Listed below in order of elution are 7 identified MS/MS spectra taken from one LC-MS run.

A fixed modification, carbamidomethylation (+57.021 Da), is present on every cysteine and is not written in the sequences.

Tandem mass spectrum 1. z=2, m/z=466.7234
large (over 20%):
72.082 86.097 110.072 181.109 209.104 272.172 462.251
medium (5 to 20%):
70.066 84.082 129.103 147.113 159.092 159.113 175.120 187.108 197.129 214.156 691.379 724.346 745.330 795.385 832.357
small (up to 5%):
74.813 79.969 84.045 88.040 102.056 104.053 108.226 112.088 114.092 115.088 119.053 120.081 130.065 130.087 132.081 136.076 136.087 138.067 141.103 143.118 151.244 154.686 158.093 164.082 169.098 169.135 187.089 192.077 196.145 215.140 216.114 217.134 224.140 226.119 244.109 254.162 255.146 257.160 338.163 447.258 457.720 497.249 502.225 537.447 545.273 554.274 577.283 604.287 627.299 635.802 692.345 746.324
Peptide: HAFDGMVR (99%)
Chemical formula: C40H61N13O11S
Mass error: -1.3 ppm
Backbone bonds with an ion: 5 of 7
Precursor neutral mass: 931.432 Da
Explained peaks: {"V immonium": 72.08, "D immonium": 88.04, "M immonium": 104.05, "H immonium": 110.07, "R-NH3 immonium": 112.09, "F immonium": 120.08, "y1-NH3": 158.09, "y1": 175.12, "a2": 181.11, "b2": 209.10, "y2-NH3": 257.16, "b3-H2O": 338.16, "precursor-H2O²⁺": 457.72, "y4": 462.25, "y5": 577.28, "y6": 724.35, "y7": 795.39}

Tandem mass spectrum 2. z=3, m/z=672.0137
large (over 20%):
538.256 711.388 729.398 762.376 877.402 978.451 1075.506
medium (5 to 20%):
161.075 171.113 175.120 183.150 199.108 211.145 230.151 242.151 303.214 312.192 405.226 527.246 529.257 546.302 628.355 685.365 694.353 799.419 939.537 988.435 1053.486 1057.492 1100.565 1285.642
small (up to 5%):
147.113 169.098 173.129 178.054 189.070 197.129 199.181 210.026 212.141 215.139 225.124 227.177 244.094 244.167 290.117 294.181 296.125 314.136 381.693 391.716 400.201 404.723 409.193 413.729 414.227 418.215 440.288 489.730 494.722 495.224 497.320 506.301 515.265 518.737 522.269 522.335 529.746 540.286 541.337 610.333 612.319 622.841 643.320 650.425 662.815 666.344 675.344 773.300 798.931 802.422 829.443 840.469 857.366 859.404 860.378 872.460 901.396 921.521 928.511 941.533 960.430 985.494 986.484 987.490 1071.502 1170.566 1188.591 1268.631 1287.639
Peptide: GMTKPLTPLPTDSENEKR (99%)
Chemical formula: C85H144N24O30S
Mass error: -0.4 ppm
Backbone bonds with an ion: 15 of 17
Precursor neutral mass: 2013.019 Da
Explained peaks: {"a2": 161.08, "internal-TP-CO": 171.11, "y1": 175.12, "internal-PL-CO": 183.15, "b2": 189.07, "internal-LT-H2O": 197.13, "internal-TP": 199.11, "internal-PL": 211.15, "internal-TK-H2O": 212.14, "internal-LT": 215.14, "internal-TK": 230.15, "internal-EN": 244.09, "b3": 290.12, "internal-PLT-H2O": 294.18, "internal-PTD-H2O": 296.13, "y2": 303.21, "internal-PLT": 312.19, "internal-PTD": 314.14, "y6²⁺": 381.69, "b4-H2O": 400.20, "b8-H2O²⁺": 404.72, "b8²⁺": 413.73, "b4": 418.22, "internal-TKPL": 440.29, "y8²⁺": 489.73, "b5": 515.27, "y9-NH3²⁺": 529.75, "y9²⁺": 538.26, "y4": 546.30, "b6": 628.36, "y11²⁺": 643.32, "precursor-NH3³⁺": 666.34, "y5": 675.34, "b7-H2O": 711.39, "b7": 729.40, "y6": 762.38, "y7-NH3": 860.38, "y7": 877.40, "b9-H2O": 921.52, "b9": 939.54, "y8": 978.45, "y9-H2O": 1057.49, "y9": 1075.51, "y10": 1188.59, "y11": 1285.64}

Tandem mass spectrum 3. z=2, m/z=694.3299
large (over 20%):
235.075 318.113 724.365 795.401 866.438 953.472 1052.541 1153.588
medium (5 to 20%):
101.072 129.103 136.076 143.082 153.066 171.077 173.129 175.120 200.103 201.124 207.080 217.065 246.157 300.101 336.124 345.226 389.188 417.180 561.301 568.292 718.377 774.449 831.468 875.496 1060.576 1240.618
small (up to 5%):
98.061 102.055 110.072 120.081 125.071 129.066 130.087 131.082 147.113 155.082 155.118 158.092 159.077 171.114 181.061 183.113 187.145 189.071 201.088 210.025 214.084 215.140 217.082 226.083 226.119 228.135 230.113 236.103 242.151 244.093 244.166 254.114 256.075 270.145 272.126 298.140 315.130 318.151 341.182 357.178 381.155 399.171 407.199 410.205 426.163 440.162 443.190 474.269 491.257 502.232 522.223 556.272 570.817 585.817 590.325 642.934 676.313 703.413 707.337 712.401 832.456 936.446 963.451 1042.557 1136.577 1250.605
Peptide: M(ox)STVSAAYSEVAR (99%)
Chemical formula: C57H94N16O22S
Mass error: +0.2 ppm
Backbone bonds with an ion: 12 of 12
Precursor neutral mass: 1386.645 Da
Explained peaks: {"E immonium": 102.06, "internal-SA-CO": 131.08, "Y immonium": 136.08, "internal-AA": 143.08, "y1-NH3": 158.09, "internal-SA": 159.08, "b2-CH4SO": 171.08, "internal-VA": 171.11, "internal-TV-CO": 173.13, "y1": 175.12, "internal-TV-H2O": 183.11, "internal-TV": 201.12, "a2": 207.08, "b2-H2O": 217.07, "internal-SE": 217.08, "internal-SAA": 230.11, "b2": 235.08, "y2": 246.16, "b3-CH4SO": 272.13, "b3-H2O": 318.11, "b3": 336.12, "y3": 345.23, "b4-H2O": 417.18, "y4": 474.27, "b5": 522.22, "y5": 561.30, "y11-H2O²⁺": 568.29, "y6-NH3": 707.34, "y6": 724.37, "y7": 795.40, "y8": 866.44, "y9-NH3": 936.45, "y9": 953.47, "y10": 1052.54, "y11": 1153.59, "y12": 1240.62}

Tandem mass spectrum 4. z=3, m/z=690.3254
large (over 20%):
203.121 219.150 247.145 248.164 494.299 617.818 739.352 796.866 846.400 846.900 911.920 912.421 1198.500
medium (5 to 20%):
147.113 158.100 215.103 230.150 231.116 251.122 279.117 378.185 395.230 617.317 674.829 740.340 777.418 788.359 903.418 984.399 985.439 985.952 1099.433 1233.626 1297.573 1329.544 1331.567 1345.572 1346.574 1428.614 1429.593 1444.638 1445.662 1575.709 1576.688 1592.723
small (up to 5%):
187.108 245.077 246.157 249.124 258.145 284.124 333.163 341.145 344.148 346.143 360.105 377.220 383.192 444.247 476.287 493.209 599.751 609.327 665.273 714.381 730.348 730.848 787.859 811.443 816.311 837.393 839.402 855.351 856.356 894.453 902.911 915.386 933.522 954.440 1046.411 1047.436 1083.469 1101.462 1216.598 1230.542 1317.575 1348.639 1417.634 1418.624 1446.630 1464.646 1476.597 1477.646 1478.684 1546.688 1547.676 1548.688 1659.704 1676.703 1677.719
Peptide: VFMVDEDGNERPADVFTK (99%)
Chemical formula: C90H137N23O31S
Mass error: -1.3 ppm
Backbone bonds with an ion: 13 of 17
Precursor neutral mass: 2067.954 Da
Explained peaks: {"y1": 147.11, "internal-VD-CO": 187.11, "internal-MV-CO": 203.12, "internal-VD": 215.10, "a2": 219.15, "y2-H2O": 230.15, "internal-MV": 231.12, "internal-DE": 245.08, "b2": 247.15, "y2": 248.16, "internal-FT": 249.12, "internal-FM-CO": 251.12, "internal-FM": 279.12, "internal-PAD": 284.12, "internal-VDE": 344.15, "internal-MVD": 346.14, "internal-DED": 360.11, "y3-H2O": 377.22, "b3": 378.19, "internal-PADV": 383.19, "y3": 395.23, "y4-H2O": 476.29, "internal-FMVD": 493.21, "y4": 494.30, "y5": 609.33, "y11²⁺": 617.32, "y11²⁺ isotope": 617.82, "y12²⁺": 674.83, "y13-H2O²⁺": 730.35, "y13-H2O²⁺ isotope": 730.85, "y13²⁺": 739.35, "y7": 777.42, "y14-H2O²⁺": 787.86, "y14-NH3²⁺": 788.36, "y14²⁺": 796.87, "y15-H2O²⁺": 837.39, "y15²⁺": 846.40, "y15²⁺ isotope": 846.90, "y16²⁺": 911.92, "y16²⁺ isotope": 912.42, "y8": 933.52, "y11-NH3": 1216.60, "y11": 1233.63, "y14-NH3": 1575.71, "y14": 1592.72}

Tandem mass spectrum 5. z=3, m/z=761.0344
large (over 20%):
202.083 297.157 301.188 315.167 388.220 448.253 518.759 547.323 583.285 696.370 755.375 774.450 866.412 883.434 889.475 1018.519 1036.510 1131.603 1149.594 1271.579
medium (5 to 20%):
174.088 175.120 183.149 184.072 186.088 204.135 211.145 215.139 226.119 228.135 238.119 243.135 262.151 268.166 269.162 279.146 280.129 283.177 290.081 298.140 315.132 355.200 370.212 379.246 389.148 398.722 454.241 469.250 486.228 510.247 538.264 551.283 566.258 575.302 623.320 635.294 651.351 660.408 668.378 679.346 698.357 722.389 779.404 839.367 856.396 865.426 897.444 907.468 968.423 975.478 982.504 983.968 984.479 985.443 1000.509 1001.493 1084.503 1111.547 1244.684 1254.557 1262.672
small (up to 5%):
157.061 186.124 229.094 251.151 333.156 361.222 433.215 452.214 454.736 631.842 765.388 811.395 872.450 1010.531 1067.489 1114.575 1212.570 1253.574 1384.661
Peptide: NSIPLGSNNICEVQGFYSPGK (99%)
Chemical formula: C99H153N27O33S
Mass error: -1.4 ppm
Backbone bonds with an ion: 13 of 20
Precursor neutral mass: 2280.081 Da
Explained peaks: {"a2": 174.09, "internal-IP-CO": 183.15, "b2-H2O": 184.07, "internal-QG": 186.09, "y2-H2O": 186.12, "b2": 202.08, "y2": 204.14, "internal-IP": 211.15, "internal-NI": 228.14, "internal-NN": 229.09, "internal-PLG": 268.17, "y3-H2O": 283.18, "internal-CE": 290.08, "b3-H2O": 297.16, "b3-NH3": 298.14, "y3": 301.19, "b3": 315.17, "internal-QGF": 333.16, "internal-PLGS": 355.20, "y4-H2O": 370.21, "y4": 388.22, "internal-CEV": 389.15, "y8-H2O²⁺": 433.22, "y5": 551.28, "internal-PLGSNN": 583.29, "b7-H2O": 651.35, "y6": 698.36, "y7": 755.38, "b8-H2O": 765.39, "y8-H2O": 865.43, "y8-NH3": 866.41, "y8": 883.43, "b9": 897.44, "y9": 982.50, "y18²⁺": 983.97, "b10": 1010.53, "y10": 1111.55, "y11-H2O": 1253.57, "y11-NH3": 1254.56, "y11": 1271.58, "y12": 1384.66}

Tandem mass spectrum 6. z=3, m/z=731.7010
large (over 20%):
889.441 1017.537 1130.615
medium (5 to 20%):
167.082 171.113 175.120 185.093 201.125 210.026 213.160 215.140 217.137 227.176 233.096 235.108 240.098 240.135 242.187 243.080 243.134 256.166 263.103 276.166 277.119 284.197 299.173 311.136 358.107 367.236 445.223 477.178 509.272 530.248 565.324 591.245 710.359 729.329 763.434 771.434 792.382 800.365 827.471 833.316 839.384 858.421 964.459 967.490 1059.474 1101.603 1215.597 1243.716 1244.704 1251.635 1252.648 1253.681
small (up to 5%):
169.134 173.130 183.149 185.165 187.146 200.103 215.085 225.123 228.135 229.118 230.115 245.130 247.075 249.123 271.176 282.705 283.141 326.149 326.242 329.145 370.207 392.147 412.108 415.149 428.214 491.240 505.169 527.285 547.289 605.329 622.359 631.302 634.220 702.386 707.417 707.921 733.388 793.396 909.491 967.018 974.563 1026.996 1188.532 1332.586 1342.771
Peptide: EMDFEQAVILKPGMIMGQR (99%)
Chemical formula: C95H157N25O28S3
Mass error: +0.9 ppm
Backbone bonds with an ion: 12 of 18
Precursor neutral mass: 2192.081 Da
Explained peaks: {"y1": 175.12, "a2": 233.10, "b2-H2O": 243.08, "internal-AVI": 284.20, "internal-QAV": 299.17, "internal-EQA-H2O": 311.14, "internal-VIL": 326.24, "internal-EQA": 329.15, "b3-H2O": 358.11, "internal-DFE": 392.15, "internal-EQAV": 428.21, "y8²⁺": 445.22, "y4": 491.24, "b4-H2O": 505.17, "y9²⁺": 509.27, "internal-PGMIM": 530.25, "y11²⁺": 622.36, "b5-H2O": 634.22, "y13²⁺": 707.42, "y13²⁺ isotope": 707.92, "y14²⁺": 771.43, "y7": 792.38, "b7-H2O": 833.32, "y8": 889.44, "y16²⁺": 909.49, "y17²⁺": 967.02, "y9": 1017.54, "y10": 1130.62, "y11": 1243.72, "y12": 1342.77}

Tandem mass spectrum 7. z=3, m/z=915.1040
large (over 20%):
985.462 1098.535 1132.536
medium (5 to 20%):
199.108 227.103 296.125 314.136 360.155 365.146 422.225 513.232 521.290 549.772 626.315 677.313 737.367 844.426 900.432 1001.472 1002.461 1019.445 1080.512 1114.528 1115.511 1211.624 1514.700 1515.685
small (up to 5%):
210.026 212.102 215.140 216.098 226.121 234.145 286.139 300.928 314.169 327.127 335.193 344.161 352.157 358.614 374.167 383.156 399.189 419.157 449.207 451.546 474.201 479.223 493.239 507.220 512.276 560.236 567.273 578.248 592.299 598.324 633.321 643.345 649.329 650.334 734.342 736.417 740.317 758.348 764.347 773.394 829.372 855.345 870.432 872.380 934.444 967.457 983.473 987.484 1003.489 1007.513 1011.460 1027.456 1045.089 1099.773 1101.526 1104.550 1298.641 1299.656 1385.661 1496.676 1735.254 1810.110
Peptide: IPTAENPFDFPESSLPTYSEVSTSK (99%)
Chemical formula: C123H183N27O44
Mass error: -0.4 ppm
Backbone bonds with an ion: 18 of 24
Precursor neutral mass: 2742.290 Da
Explained peaks: {"internal-PT": 199.11, "internal-NP": 212.10, "internal-PE": 227.10, "y2": 234.15, "internal-PES-H2O": 296.13, "internal-PES": 314.14, "y3": 335.19, "internal-PFD": 360.16, "internal-PTAE": 399.19, "y4": 422.23, "internal-PTYS": 449.21, "internal-NPFD": 474.20, "b5": 512.28, "internal-PTAEN": 513.23, "y5": 521.29, "y10²⁺": 549.77, "internal-PTYSE": 578.25, "a6": 598.32, "b6": 626.32, "y6-NH3": 633.32, "y6": 650.33, "internal-PTYSEV": 677.31, "y7": 737.37, "b8": 870.43, "y8": 900.43, "b9-H2O": 967.46, "y9-H2O": 983.47, "b9": 985.46, "y9": 1001.47, "y18-NH3²⁺": 1002.46, "y10-H2O": 1080.51, "y10": 1098.54, "b10-H2O": 1114.53, "b10-NH3": 1115.51, "b10": 1132.54, "y11": 1211.62, "y12": 1298.64, "y13": 1385.66, "y14": 1514.70, "b14-NH3": 1515.69}

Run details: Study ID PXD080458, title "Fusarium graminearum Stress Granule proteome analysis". This sample is of Fusarium graminearum origin. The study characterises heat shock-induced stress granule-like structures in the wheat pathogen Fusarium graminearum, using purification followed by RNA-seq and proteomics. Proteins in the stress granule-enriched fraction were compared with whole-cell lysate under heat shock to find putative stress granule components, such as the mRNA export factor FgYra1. Stress granule-enriched fraction separated by SDS-PAGE; bands excised and trypsin digested; EASY-nLC-1000 with PepMap C18, 90 min gradient; Q Exactive, positive mode, data-dependent top-10 HCD. The sample: extract: stress granule-enriched fraction. Proteins were digested with trypsin. Acquisition instrument: Q Exactive.